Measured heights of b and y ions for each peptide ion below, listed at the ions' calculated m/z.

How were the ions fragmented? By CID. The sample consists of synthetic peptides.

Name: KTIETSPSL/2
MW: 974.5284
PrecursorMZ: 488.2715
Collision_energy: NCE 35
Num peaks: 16
219.134 9 y2+
230.150 3 b2+
316.187 100 y3+
343.234 15 b3+
379.208 3 b7++
403.219 89 y4+
422.724 11 b8++
472.277 39 b4+
504.266 21 y5+
573.324 86 b5+
633.309 16 y6+
660.356 93 b6+
746.393 6 y7+
757.409 7 b7+
844.441 53 b8+
847.441 1 y8+

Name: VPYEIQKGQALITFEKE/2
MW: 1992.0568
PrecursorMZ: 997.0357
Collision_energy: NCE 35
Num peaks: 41
360.192 3 b3+
405.198 13 y3+
489.234 18 b4+
522.280 1 b9++
539.793 1 y9++
552.266 15 y4+
568.303 1 y10++
602.318 22 b5+
614.340 5 b11++
632.351 5 y11++
653.314 75 y5+
670.882 5 b12++
696.380 2 y12++
721.406 8 b13++
730.377 39 b6+
752.922 10 y13++
766.398 35 y6+
817.443 26 y14++
858.472 42 b7+
859.462 50 b15++
879.482 26 y7+
898.975 37 y15++
915.493 37 b8+
923.509 24 b16++
947.501 80 y16++
950.519 24 y8+
1043.552 22 b9+
1078.578 7 y9+
1114.589 22 b10+
1135.599 92 y10+
1227.673 49 b11+
1263.694 38 y11+
1340.757 100 b12+
1391.753 22 y12+
1441.805 24 b13+
1504.837 17 y13+
1588.873 13 b14+
1633.880 5 y14+
1717.916 21 b15+
1796.943 4 y15+
1893.996 1 y16+

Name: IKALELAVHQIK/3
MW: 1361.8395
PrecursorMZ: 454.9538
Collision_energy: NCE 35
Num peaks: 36
147.113 1 y1+
157.115 1 b3++
213.657 1 b4++
242.186 6 b2+
260.197 1 y2+
263.161 2 y4++
278.179 1 b5++
312.695 4 y5++
313.223 4 b3+
334.721 1 b6++
348.214 2 y6++
370.239 2 b7++
388.255 2 y3+
404.756 8 y7++
419.773 1 b8++
426.307 1 b4+
469.277 2 y8++
488.303 1 b9++
525.314 13 y4+
525.819 13 y9++
552.332 2 b10++
555.350 3 b5+
561.338 100 y10++
608.874 2 b11++
624.383 6 y5+
625.385 22 y11++
668.434 1 b6+
695.420 4 y6+
739.471 3 b7+
808.504 2 y7+
838.540 1 b8+
937.547 1 y8+
975.599 1 b9+
1050.631 1 y9+
1103.657 1 b10+
1121.668 1 y10+

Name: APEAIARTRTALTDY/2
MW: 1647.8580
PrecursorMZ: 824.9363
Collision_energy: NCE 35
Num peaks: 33
297.108 1 y2+
298.140 1 b3+
355.203 1 b7++
369.177 1 b4+
398.156 1 y3+
482.261 1 b5+
483.778 1 b9++
511.240 1 y4+
534.301 1 b10++
548.791 1 y9++
553.298 1 b6+
569.820 1 b11++
582.277 1 y5+
584.309 1 y10++
626.362 2 b12++
640.852 1 y11++
676.370 14 y12++
676.886 14 b13++
683.325 1 y6+
709.399 2 b7+
734.399 100 b14++
740.891 1 y13++
789.418 1 y14++
810.447 1 b8+
839.426 1 y7+
940.473 2 y8+
966.548 1 b9+
1067.596 1 b10+
1096.575 1 y9+
1138.633 1 b11+
1167.612 1 y10+
1251.717 1 b12+
1280.696 1 y11+

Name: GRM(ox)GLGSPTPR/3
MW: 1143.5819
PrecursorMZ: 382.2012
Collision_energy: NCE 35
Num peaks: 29
136.589 1 y2++
175.119 9 y1+
181.086 1 b3++
187.113 2 y3++
214.130 2 b2+
235.640 39 y4++
266.139 6 b5++
272.172 15 y2+
279.156 8 y5++
294.650 1 b6++
307.666 4 y6++
338.166 46 b7++
361.165 13 b3+
364.208 44 y7++
373.219 41 y3+
386.692 1 b8++
392.719 1 y8++
418.187 2 b4+
437.216 5 b9++
466.237 100 y9++
470.272 47 y4+
485.742 5 b10++
531.271 8 b5+
544.287 3 y10++
557.304 2 y5+
588.292 4 b6+
614.326 4 y6+
675.324 11 b7+
873.425 1 b9+

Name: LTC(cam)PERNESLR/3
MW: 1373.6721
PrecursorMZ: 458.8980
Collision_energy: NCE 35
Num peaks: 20
175.119 2 y1+
188.121 1 y3++
215.139 9 b2+
288.203 1 y2+
375.170 6 b3+
375.235 6 y3+
379.187 1 b6++
387.714 24 y6++
436.208 3 b7++
472.222 1 b4+
500.729 45 b8++
500.762 45 y8++
504.278 1 y4+
544.245 1 b9++
580.777 100 y9++
600.788 1 b10++
601.265 2 b5+
618.321 1 y5+
631.301 22 y10++
774.422 1 y6+

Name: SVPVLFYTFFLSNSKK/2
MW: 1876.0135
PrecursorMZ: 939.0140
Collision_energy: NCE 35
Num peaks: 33
275.208 1 y2+
284.160 1 b3+
362.240 1 y3+
383.229 1 b4+
476.283 1 y4+
496.313 1 b5+
536.295 1 y9++
563.315 5 y5+
617.827 1 y10++
643.381 1 b6+
676.399 3 y6+
691.361 1 y11++
747.903 9 y12++
797.437 1 y13++
806.445 1 b7+
823.467 5 y7+
845.964 100 y14++
895.498 6 y15++
907.492 6 b8+
970.536 7 y8+
1054.561 1 b9+
1071.583 10 y9+
1201.629 1 b10+
1234.647 13 y10+
1314.713 1 b11+
1381.715 15 y11+
1401.745 1 b12+
1494.799 5 y12+
1515.788 1 b13+
1593.868 1 y13+
1602.820 1 b14+
1690.920 3 y14+
1730.915 1 b15+

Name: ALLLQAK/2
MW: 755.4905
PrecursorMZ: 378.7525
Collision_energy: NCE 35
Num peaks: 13
147.113 1 y1+
185.128 33 b2+
218.150 2 y2+
286.692 5 y5++
298.213 12 b3+
343.234 2 y6++
346.208 5 y3+
411.297 3 b4+
459.293 24 y4+
539.355 1 b5+
572.377 100 y5+
610.392 1 b6+
685.461 1 y6+